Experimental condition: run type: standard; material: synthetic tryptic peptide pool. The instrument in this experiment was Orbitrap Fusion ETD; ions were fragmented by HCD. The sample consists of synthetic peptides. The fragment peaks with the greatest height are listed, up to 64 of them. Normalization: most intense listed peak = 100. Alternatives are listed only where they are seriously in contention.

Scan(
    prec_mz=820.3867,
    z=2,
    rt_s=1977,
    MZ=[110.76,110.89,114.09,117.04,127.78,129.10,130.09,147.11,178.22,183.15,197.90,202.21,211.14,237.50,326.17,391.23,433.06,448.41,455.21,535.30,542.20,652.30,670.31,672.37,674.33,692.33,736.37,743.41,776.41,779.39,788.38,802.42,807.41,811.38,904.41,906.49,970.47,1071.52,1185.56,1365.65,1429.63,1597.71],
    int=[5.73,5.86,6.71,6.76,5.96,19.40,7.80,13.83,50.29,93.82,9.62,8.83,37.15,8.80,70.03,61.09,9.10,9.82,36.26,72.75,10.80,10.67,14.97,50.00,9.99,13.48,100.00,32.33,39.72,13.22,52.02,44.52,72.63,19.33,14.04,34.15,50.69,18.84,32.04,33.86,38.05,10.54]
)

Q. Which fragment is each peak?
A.
y1 +K	147.11
y3 +PF	391.23
y6 +PTM[Oxidation]	736.37
y7 +A	807.41
y8 +Y	970.47
y9 +T	1071.52
y10 +N	1185.56
y12 +DE	1429.63
b2 +PL	211.14
b3 +D	326.17
b4 +E	455.21
b6 +NT	670.31
b8 +YA	904.41
y1-H2O	129.10
y1-NH3	130.09
y6-CH4SO	672.37
y7-CH4SO	743.41
y8-CH4SO	906.49
y12-CH4SO	1365.65
b6-H2O	652.30
a2	183.15
prec-CH4SO²⁺	788.38
prec-H2O²⁺	811.38

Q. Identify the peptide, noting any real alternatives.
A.
- PLDENTYAPTM[Oxidation]PFK	secure

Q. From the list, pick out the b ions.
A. b2, b3, b4, b6 and b8.

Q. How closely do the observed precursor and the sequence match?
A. The calculated m/z comes out at 820.3873, for an error of -0.7 ppm.

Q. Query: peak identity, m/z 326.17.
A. m/z 326.17 is labelled b3, which refers to the first 3 residues (PLD), charge 1+.